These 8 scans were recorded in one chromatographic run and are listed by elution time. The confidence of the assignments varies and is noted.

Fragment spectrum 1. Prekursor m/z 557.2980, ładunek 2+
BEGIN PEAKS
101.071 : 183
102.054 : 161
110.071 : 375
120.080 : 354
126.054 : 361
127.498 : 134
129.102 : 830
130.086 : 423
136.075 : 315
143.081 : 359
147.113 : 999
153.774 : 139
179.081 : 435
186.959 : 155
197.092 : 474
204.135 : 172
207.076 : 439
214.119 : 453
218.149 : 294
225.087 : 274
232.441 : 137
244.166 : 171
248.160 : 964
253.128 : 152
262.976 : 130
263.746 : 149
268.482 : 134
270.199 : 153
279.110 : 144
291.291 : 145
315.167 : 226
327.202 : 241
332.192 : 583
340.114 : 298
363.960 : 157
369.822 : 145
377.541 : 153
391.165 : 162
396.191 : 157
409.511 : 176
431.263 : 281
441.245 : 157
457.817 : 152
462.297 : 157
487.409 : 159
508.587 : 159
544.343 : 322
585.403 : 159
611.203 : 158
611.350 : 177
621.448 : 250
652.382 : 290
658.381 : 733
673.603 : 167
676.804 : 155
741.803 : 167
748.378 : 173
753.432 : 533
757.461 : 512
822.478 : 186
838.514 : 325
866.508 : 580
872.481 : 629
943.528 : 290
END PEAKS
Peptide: (+42.01)-QADVNLVNAK
Confidence: 99%
Alternatives: none found
Source protein: D-3-phosphoglycerate dehydrogenase (PHGDH, O43175)
Order not fixed by the main ion series: none
Peak assignments: Q immonium 101.071, y1-H2O+ 129.102, y1-NH3+ 130.086, a1+ 143.081, y1+ 147.113, a2+ 214.119, y2+ 218.149, b2-NH3+ 225.087, y3-NH3+ 315.167, VNL internal 327.202, y3+ 332.192, b3-NH3+ 340.114, y4+ 431.263, NLVN internal 441.245, y5+ 544.343, y6+ 658.381, y7+ 757.461, y8+ 872.481, y9+ 943.528

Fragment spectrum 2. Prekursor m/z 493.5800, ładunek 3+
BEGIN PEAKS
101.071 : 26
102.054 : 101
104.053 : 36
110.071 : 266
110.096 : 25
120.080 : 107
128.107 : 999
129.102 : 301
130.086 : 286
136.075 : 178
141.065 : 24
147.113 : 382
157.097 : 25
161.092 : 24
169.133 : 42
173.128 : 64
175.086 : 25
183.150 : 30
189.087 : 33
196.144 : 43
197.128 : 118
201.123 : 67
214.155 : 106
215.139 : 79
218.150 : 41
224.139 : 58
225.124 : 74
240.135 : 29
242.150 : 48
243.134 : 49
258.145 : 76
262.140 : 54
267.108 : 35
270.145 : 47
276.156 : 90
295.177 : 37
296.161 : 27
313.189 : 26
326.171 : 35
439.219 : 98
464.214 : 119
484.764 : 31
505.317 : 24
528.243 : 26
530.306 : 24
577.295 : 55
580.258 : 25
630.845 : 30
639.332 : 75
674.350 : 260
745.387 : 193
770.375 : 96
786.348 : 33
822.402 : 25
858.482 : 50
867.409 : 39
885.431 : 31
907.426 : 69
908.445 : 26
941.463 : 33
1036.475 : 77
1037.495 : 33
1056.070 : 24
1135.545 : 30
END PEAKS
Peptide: (+42.01)-LSTVEHMTVYEK
Confidence: 99%
Alternatives: none found
Source protein: Glycerophosphocholine cholinephosphodiesterase ENPP6 (ENPP6, Q6UWR7)
Order not fixed by the main ion series: L1-S2, T8-V9
Peak assignments: E immonium 102.054, M immonium 104.053, H immonium 110.071, a1+ 128.107, y1-H2O+ 129.102, y1-NH3+ 130.086, Y immonium 136.075, y1+ 147.113, ST-CO internal 161.092, TV-CO internal 173.128, ST internal 189.087, TV internal 201.123, a2+ 215.139, b2-H2O+ 225.124, b2+ 243.134, y2-H2O+ 258.145, EH internal 267.108, y2+ 276.156, b3-H2O+ 326.171, y3+ 439.219, y5+ 639.332, y6+ 770.375, y7+ 907.426, y8+ 1036.475, y9+ 1135.545

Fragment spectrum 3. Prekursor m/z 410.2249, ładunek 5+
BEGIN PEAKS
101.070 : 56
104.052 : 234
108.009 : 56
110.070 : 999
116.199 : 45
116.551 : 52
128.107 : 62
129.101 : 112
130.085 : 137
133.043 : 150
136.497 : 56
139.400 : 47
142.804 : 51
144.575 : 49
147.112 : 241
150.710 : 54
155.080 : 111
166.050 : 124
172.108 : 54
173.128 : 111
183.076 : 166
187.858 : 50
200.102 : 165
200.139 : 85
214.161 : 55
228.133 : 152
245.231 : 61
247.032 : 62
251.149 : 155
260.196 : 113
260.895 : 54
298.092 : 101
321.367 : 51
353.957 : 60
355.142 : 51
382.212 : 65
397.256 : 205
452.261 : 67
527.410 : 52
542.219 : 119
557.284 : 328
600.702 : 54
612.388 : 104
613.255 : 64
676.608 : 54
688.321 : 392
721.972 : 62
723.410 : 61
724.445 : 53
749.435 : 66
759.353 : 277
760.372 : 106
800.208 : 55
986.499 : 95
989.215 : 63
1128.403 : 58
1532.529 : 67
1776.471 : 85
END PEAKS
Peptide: AQALRLASHLNLAMC(+57.02)HLK
Confidence: 99%
Alternatives: none found
Source protein: Peptidyl-prolyl cis-trans isomerase FKBP4 (FKBP4, Q02790)
Order not fixed by the main ion series: A1-Q2, A3-A7, S8-L10, N11-L12
Peak assignments: Q immonium 101.070, M immonium 104.052, H immonium 110.070, y1-H2O+ 129.101, y1-NH3+ 130.085, C(cam) immonium 133.043, y1+ 147.112, a2+ 172.108, b2-NH3+ 183.076, b2+ 200.102, LN-CO internal 200.139, LN internal 228.133, HL internal 251.149, y2+ 260.196, y3+ 397.256, MC(+57.02)HL internal 542.219, y4+ 557.284, y5+ 688.321, b7+ 724.445, y6+ 759.353, y8+ 986.499

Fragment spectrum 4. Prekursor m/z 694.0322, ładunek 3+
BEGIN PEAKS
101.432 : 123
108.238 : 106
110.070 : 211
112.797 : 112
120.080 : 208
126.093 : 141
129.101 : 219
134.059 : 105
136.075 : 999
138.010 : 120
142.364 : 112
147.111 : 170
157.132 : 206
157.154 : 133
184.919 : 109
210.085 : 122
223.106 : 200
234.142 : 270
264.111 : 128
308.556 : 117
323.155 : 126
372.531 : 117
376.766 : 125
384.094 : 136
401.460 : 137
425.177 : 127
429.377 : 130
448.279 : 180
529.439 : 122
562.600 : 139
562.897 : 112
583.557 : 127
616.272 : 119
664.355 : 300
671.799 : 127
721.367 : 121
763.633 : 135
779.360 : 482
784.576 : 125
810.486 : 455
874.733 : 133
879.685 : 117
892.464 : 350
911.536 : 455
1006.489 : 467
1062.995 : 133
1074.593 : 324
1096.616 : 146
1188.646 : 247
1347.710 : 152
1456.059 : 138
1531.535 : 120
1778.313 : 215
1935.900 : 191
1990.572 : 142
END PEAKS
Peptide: ALLRLQDTYNLDTDTISK
Confidence: 90%
Alternatives: none found
Source protein: Prolyl 4-hydroxylase subunit alpha-1 (P4HA1, P13674)
Order not fixed by the main ion series: A1-D7, L11-D12, T13-D14, T15-I16
Peak assignments: y1-H2O+ 129.101, Y immonium 136.075, y1+ 147.111, a2+ 157.132, y2+ 234.142, y4+ 448.279, y6+ 664.355, b7+ 810.486, y8+ 892.464, b8+ 911.536, y9+ 1006.489, b9+ 1074.593, b10+ 1188.646

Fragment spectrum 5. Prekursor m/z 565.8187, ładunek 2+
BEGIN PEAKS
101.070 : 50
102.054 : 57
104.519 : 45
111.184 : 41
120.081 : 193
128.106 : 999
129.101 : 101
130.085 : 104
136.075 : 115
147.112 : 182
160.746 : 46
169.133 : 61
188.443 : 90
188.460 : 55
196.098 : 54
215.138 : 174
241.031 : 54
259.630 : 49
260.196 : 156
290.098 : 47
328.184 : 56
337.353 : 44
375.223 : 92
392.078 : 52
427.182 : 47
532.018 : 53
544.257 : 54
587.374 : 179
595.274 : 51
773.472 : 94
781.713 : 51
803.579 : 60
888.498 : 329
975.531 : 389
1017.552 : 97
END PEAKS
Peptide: (+42.01)-ISDSVLVDIK
Confidence: 99%
Alternatives: none found
Source protein: T-complex protein 1 subunit epsilon (CCT5, P48643)
Order not fixed by the main ion series: S4-V5, L6-V7
Peak assignments: a1+ 128.106, y1-H2O+ 129.101, y1-NH3+ 130.085, y1+ 147.112, a2+ 215.138, y2+ 260.196, SDS internal 290.098, LVD internal 328.184, y3+ 375.223, b4-H2O+ 427.182, b5+ 544.257, y5+ 587.374, y7+ 773.472, y8+ 888.498, y9+ 975.531

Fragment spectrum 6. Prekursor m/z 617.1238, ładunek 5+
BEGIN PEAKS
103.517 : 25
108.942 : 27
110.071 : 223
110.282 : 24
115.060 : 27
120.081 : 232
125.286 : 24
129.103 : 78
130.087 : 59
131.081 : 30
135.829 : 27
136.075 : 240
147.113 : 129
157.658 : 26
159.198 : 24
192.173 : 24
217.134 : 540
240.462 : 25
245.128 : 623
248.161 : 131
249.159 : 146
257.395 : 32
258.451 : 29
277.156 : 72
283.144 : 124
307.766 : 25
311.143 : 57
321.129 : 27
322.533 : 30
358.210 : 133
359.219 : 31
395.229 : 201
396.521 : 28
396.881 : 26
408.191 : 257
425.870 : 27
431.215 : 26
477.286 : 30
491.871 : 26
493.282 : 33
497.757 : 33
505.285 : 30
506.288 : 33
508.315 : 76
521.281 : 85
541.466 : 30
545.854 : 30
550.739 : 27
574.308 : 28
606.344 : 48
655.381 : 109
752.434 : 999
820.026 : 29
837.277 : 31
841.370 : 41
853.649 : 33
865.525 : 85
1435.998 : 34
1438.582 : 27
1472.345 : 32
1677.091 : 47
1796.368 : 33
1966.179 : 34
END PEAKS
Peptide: PFYLYTGRGPSSEAM(+15.99)HVGHLIPFIFTK
Confidence: 90%
Alternatives: none found
Source protein: Tryptophan--tRNA ligase, cytoplasmic (WARS1, P23381)
Order not fixed by the main ion series: P1-F2, Y5-L20
Peak assignments: H immonium 110.071, F immonium 120.081, y1-H2O+ 129.103, y1-NH3+ 130.087, Y immonium 136.075, y1+ 147.113, a2+ 217.134, b2+ 245.128, y2+ 248.161, YL-CO internal 249.159, YL internal 277.156, IPF internal 358.210, y3+ 395.229, b3+ 408.191, HVGH internal 431.215, a4+ 493.282, PFIF internal 505.285, y4+ 508.315, b4+ 521.281, y5+ 655.381, y6+ 752.434, y7+ 865.525

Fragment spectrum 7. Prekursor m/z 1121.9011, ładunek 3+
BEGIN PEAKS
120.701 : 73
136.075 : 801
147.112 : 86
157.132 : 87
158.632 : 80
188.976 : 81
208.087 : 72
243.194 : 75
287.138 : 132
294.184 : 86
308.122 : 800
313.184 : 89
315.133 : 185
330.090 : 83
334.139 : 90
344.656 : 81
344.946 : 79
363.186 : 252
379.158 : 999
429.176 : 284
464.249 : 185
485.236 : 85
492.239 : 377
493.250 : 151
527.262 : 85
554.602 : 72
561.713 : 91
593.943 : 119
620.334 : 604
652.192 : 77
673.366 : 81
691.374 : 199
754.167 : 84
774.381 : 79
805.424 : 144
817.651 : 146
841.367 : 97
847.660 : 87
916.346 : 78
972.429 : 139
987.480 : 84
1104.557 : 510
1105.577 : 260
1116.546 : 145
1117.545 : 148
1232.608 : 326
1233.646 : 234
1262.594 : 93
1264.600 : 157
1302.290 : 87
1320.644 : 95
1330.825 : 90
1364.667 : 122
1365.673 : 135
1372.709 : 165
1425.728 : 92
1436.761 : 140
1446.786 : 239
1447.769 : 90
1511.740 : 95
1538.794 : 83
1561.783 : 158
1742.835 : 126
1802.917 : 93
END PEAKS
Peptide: SGYAIQADEEQLRVQLDTIQGELNAPTQFK selected as M+1
Confidence: 80%
Alternatives: none found
Peak assignments: Y immonium 136.075, y1+ 147.112, y2+ 294.184, b3+ 308.122, AIQ internal 313.184, b4+ 379.158, a5+ 464.249, b5+ 492.239, y5+ 620.334, y12++ 673.366, y6+ 691.374, y7+ 805.424, y10+ 1104.557, y11+ 1232.608, y13+ 1446.786, y14+ 1561.783, y16+ 1802.917

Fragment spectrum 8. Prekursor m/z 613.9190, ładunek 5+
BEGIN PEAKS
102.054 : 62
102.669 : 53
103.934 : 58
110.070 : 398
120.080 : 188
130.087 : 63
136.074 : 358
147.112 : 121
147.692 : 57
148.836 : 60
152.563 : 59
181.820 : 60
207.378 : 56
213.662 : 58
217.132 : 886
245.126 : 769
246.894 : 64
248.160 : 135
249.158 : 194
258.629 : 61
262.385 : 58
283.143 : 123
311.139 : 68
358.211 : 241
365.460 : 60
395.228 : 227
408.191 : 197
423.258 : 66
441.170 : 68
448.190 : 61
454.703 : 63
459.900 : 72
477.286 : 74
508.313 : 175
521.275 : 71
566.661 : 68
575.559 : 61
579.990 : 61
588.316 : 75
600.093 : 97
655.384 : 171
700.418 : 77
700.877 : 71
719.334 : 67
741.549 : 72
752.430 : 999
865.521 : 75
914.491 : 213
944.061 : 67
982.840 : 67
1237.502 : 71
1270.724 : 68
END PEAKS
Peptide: PFYLYTGRGPSSEAMHVGHLIPFIFTK
Confidence: 90%
Alternatives: none found
Source protein: Tryptophan--tRNA ligase, cytoplasmic (WARS1, P23381)
Order not fixed by the main ion series: P1-F2, Y5-L20
Peak assignments: E immonium 102.054, H immonium 110.070, F immonium 120.080, y1-NH3+ 130.087, Y immonium 136.074, y1+ 147.112, a2+ 217.132, b2+ 245.126, y2+ 248.160, FY-CO internal 283.143, FY internal 311.139, IPF internal 358.211, y3+ 395.228, b3+ 408.191, y4+ 508.313, b4+ 521.275, y5+ 655.384, b13-H2O++ 719.334, y6+ 752.430, y7+ 865.521

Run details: The sample was sourced from Homo sapiens. Protein digestion was performed with trypsin. How were the ions fragmented? By HCD.